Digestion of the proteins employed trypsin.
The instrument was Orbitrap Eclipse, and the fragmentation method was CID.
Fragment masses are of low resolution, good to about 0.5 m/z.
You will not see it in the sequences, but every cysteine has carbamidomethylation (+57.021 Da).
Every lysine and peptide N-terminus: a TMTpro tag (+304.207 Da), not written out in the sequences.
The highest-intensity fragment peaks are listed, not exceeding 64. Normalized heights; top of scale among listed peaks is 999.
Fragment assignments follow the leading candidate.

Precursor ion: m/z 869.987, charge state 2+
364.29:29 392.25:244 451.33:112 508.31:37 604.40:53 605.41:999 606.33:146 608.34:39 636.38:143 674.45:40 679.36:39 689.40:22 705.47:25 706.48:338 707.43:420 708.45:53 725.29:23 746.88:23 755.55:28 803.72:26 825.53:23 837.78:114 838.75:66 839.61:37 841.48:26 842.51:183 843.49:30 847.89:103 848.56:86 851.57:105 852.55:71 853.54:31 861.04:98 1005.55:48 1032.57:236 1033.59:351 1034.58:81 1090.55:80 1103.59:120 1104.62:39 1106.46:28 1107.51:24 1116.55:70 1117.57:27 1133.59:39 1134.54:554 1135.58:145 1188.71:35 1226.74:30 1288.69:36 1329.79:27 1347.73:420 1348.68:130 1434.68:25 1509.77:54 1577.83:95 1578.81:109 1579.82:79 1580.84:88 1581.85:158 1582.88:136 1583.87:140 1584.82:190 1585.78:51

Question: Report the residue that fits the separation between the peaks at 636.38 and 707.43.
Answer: The gap equals 71.05 and corresponds to alanine (A), which has a residue mass of 71.04.

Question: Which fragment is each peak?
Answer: y1+ 451.33; y2+ 508.31; y3+ 605.41; y4+ 706.48; y6+ 1032.57; y7+ 1103.59; y9+ 1347.73; y9++ 674.45; b1+ 392.25; b3+ 636.38; b4+ 707.43; b6+ 1033.59; b7+ 1134.54; b9+ 1288.69; y5-H2O+ 851.57; y9-H2O+ 1329.79; b7-H2O+ 1116.55; a1+ 364.29; a3+ 608.34; a4+ 679.36; a5+ 842.51; a6+ 1005.55; parent-H2O++ 861.04; y3+ isotope 606.33; b4+ isotope 708.45; b6+ isotope 1034.58; y7+ isotope 1104.62; b7+ isotope 1135.58; y9+ isotope 1348.68

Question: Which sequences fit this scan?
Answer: SPFAYYTPGK
Posterior probability: 0.99

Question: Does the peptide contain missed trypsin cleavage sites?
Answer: None.